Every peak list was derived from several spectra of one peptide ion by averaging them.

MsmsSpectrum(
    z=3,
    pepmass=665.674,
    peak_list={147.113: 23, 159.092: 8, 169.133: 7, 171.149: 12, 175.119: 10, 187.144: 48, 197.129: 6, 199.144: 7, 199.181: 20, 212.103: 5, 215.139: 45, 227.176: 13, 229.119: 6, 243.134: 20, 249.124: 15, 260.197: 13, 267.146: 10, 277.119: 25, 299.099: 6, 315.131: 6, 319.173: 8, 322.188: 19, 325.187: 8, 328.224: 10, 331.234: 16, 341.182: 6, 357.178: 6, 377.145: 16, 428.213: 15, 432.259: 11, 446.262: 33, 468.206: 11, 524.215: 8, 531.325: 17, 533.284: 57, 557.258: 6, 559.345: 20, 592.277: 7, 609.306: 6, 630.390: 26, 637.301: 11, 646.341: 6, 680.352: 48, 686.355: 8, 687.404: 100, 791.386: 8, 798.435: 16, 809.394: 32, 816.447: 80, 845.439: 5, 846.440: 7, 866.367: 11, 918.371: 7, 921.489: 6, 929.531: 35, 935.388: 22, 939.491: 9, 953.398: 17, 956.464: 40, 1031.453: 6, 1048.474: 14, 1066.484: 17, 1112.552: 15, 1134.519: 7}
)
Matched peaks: 147.113 -> y1 +K, 260.197 -> y2 +L, 331.234 -> y3 +A, 446.262 -> y4 +D, 559.345 -> y5 +I, 687.404 -> y7 +GA, 816.447 -> y8 +E, 929.531 -> y9 +L, 377.145 -> b3 +FN[Deamidated]N, 524.215 -> b4 +F, 637.301 -> b5 +I, 866.367 -> b7 +ND, 953.398 -> b8 +S, 1066.484 -> b9 +L, 798.435 -> y8-H2O, 935.388 -> b8-H2O, 1048.474 -> b9-H2O, 609.306 -> a5, 199.181 -> internal-LL-CO, 215.139 -> internal-LE-CO, 227.176 -> internal-LL, 229.119 -> internal-ID, 243.134 -> internal-LE, 357.178 -> internal-GAID
Top candidate: FN[Deamidated]NFINDSLLEGAIDALK
Assignment confidence: 0.65
Not ruled out: FNN[Deamidated]FINDSLLEGAIDALK (prob. 0.35)
Same sequence; the site is what is uncertain.
Protein: 6,7-dimethyl-8-ribityllumazine synthase (ribE, P61714)
Position in protein: 22-39
Protein's organism: Escherichia coli

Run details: Origin (species): Escherichia coli. The peptide ions were fragmented by HCD.